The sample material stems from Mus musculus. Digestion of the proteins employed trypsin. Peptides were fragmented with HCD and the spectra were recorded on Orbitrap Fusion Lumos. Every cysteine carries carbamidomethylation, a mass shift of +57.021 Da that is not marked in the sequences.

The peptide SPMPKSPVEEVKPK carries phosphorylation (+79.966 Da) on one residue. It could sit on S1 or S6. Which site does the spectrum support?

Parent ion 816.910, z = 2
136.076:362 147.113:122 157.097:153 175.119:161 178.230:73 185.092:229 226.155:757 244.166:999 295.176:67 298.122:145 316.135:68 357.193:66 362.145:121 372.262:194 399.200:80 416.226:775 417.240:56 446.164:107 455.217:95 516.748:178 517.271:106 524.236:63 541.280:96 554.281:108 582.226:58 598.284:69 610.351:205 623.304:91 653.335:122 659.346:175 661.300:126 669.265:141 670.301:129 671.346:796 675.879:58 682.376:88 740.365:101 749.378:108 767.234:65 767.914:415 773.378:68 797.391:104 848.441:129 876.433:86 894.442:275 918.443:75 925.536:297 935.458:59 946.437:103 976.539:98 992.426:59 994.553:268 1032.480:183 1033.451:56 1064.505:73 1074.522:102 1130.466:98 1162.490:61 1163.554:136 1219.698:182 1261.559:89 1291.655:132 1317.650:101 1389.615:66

Judged by b2 at 185.092, b5 at 541.280 and y11 2+ at 659.346, the fit is to S6 and not to S1. The modification resides on S6; written in full, SPMPKS[+79.9663]PVEEVKPK.

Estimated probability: 0.99
Peak labels:
* 147.113 = y1
* 157.097 = a2
* 185.092 = b2
* 226.155 = y2-H2O
* 244.166 = y2
* 298.122 = b3-H2O
* 316.135 = b3
* 357.193 = internal-MPK
* 372.262 = y3
* 455.217 = internal-PVEE
* 541.280 = b5
* 554.281 = internal-PVEEV
* 610.351 = y11-H3PO4 2+
* 659.346 = y11 2+
* 675.879 = y12-H3PO4 2+
* 682.376 = internal-PVEEVK
* 767.914 = parent-H3PO4 2+
* 925.536 = y8
* 935.458 = b9-H3PO4
* 994.553 = y9-H3PO4
* 1033.451 = b9
* 1064.505 = b10-H3PO4
* 1074.522 = y9-H2O
* 1162.490 = b10
* 1219.698 = y11-H3PO4
* 1261.559 = b11